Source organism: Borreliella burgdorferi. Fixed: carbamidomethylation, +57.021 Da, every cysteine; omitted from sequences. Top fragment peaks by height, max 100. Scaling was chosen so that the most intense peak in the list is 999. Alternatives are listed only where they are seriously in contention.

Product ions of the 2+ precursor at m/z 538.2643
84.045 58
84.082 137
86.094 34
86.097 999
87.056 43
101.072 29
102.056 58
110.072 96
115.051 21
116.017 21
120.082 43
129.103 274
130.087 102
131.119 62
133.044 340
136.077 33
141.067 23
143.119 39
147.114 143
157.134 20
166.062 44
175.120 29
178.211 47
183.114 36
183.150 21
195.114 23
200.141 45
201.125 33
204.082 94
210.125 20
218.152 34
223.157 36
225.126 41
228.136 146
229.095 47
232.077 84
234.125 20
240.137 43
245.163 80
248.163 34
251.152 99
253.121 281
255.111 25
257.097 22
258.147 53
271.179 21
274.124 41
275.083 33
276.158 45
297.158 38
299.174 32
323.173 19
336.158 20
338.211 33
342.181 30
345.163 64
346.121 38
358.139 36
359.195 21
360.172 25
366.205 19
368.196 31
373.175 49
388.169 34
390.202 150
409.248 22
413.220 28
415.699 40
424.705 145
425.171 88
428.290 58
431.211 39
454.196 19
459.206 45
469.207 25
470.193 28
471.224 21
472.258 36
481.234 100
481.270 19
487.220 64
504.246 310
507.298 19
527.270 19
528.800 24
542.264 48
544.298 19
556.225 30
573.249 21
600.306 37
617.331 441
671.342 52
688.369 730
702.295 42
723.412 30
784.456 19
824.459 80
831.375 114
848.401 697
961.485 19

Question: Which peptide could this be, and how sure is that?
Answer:
  GGLCALNNEK [99%]

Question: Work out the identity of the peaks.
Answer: 84.045 E-H2O immonium; 84.082 K-NH3 immonium; 86.097 L/I immonium; 87.056 a2; 102.056 E immonium; 115.051 b2; 129.103 y1-H2O; 130.087 y1-NH3; 133.044 C(cam) immonium; 147.114 y1; 200.141 a3; 204.082 internal CA-CO; 210.125 b3-H2O; 228.136 b3; 229.095 internal NN; 232.077 internal CA; 258.147 y2-H2O; 274.124 internal LC; 276.158 y2; 299.174 internal ALN; 342.181 internal LNN; 345.163 internal LCA; 358.139 internal NNE; 360.172 a4; 373.175 y3-NH3; 388.169 b4; 390.202 y3; 413.220 internal ALNN; 415.699 y7-H2O++; 424.705 y7++; 431.211 a5; 459.206 b5; 471.224 internal LNNE; 487.220 y4-NH3; 504.246 y4; 600.306 y5-NH3; 617.331 y5; 671.342 y6-NH3; 688.369 y6; 831.375 y7-NH3; 848.401 y7; 961.485 y8

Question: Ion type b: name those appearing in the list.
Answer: b2, b3, b4 and b5.

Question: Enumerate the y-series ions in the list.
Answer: y1, y2, y3, y4, y5, y6, y7 and y8.

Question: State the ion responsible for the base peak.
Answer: m/z 86.097 is due to L/I immonium, that is, the immonium ion of leucine or isoleucine.

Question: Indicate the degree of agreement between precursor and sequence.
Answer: The expected m/z is 538.2637, making the error +1.2 ppm.